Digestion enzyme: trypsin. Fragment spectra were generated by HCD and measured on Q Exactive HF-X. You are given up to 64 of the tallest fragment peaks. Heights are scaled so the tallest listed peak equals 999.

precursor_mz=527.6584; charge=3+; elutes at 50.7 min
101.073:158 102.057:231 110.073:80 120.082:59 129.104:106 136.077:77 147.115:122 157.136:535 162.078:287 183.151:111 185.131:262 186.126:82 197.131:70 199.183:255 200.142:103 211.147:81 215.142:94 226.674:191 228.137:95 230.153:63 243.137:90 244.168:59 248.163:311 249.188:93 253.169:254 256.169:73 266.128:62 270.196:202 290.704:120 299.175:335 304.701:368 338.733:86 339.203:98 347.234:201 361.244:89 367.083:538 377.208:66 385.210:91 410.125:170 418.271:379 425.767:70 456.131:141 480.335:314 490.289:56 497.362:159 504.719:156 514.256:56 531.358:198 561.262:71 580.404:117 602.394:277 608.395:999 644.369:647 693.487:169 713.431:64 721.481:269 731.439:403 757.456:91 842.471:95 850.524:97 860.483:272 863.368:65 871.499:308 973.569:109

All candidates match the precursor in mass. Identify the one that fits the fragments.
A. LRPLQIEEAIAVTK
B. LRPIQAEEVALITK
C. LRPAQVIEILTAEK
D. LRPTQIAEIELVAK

A. b and y ions matched in the spectrum: 18 for A, 8 for B, 2 for C and 2 for D.

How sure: firm, 99%
Peak annotations: 101.07: immonium Q | 102.06: immonium E | 129.10: y1-H2O | 147.12: y1 | 157.14: internal-AI-CO | 183.15: internal-PL-CO | 185.13: internal-AI | 211.15: internal-PL | 215.14: internal-IE-CO | 230.15: y2-H2O | 243.14: internal-IE | 248.16: y2 | 253.17: b2-NH3 | 256.17: internal-AIA | 270.20: b2 | 304.70: b5^2 | 347.23: y3 | 361.24: b6^2 | 385.21: internal-EAIA | 418.27: y4 | 425.77: b7^2 | 480.34: b4 | 490.29: b8^2 | 531.36: y5 | 580.40: a5 | 602.39: y6 | 608.40: b5 | 693.49: a6 | 713.43: y7-H2O | 721.48: b6 | 731.44: y7 | 842.47: y8-H2O | 850.52: b7 | 860.48: y8 | 973.57: y9